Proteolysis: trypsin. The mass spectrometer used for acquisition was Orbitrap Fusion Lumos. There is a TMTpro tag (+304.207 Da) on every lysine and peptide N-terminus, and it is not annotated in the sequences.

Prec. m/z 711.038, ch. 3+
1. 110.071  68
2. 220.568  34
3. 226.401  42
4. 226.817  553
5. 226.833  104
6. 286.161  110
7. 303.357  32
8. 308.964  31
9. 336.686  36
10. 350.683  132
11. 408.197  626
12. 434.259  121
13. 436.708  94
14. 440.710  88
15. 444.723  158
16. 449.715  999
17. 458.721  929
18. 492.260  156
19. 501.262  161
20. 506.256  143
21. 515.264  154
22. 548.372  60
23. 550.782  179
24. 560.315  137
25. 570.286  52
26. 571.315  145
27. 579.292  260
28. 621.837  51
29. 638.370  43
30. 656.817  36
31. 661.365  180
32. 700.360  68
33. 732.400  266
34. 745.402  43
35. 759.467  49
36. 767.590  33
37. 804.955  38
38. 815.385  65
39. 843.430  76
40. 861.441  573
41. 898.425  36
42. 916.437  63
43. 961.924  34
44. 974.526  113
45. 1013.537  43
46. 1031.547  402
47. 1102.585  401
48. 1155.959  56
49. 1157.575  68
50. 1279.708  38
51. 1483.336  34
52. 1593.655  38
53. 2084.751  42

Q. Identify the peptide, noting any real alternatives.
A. EHEDTLAGIEATGVTQR (99%)

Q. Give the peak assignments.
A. {"b5-H2O^2": 449.72, "b5^2": 458.72, "b4^2": 408.20, "y8": 861.44, "y10": 1031.55, "y11": 1102.59, "y7": 732.40, "b8^2": 579.29, "y6": 661.37, "b7^2": 550.78, "b6^2": 515.26, "b2": 571.32, "b6-H2O^2": 506.26, "y5": 560.32, "b3^2": 350.68, "b1": 434.26, "y9": 974.53, "b2^2": 286.16, "y8-H2O": 843.43, "H immonium": 110.07, "b3": 700.36, "b8": 1157.58, "b4": 815.39, "b5": 916.44, "b8-H2O^2": 570.29, "y10-H2O": 1013.54, "b5-H2O": 898.43}

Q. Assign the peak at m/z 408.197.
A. m/z: 408.197 | Ion: b4^2 | Description: the first 4 residues (EHED), charge 2+